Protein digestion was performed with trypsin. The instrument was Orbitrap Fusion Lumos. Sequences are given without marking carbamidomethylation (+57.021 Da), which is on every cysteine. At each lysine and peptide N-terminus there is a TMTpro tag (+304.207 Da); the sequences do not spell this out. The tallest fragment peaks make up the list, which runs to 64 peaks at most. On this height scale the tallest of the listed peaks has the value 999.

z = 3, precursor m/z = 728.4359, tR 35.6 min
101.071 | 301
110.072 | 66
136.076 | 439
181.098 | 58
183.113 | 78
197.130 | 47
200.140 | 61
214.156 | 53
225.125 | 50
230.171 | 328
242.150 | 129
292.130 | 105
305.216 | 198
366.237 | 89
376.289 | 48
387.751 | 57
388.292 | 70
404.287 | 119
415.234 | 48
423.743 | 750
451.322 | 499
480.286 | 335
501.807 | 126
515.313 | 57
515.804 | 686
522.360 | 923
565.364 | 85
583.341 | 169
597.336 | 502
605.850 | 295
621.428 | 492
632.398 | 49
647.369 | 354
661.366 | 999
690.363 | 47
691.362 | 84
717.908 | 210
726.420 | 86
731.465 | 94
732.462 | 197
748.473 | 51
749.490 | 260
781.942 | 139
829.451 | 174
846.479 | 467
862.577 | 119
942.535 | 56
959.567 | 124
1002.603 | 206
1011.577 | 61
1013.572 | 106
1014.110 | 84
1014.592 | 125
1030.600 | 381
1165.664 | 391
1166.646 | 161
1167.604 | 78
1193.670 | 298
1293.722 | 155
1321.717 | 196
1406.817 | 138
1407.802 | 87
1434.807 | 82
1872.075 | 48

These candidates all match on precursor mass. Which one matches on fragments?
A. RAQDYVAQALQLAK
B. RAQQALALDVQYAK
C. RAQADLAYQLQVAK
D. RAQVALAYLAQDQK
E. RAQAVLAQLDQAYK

Best fit: C

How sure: firm, 99%
Identified fragments:
101.071  Imm-Q
136.076  Imm-Y
214.156  int(QL-CO)
242.150  int(QL)
292.130  int(YQ)
305.216  cleaved tag
415.234  b5-NH3 2+
423.743  b5 2+
451.322  y1
480.286  b6 2+
515.804  b7 2+
522.360  y2
597.336  b8 2+
621.428  y3
661.366  b9 2+
717.908  b10 2+
732.462  y4-NH3
749.490  y4
781.942  b11 2+
829.451  b5-NH3
846.479  b5
862.577  y5
942.535  b6-NH3
959.567  b6
1002.603  a7
1013.572  b7-NH3
1030.600  b7
1165.664  a8
1193.670  b8
1293.722  a9
1321.717  b9
1406.817  a10
1434.807  b10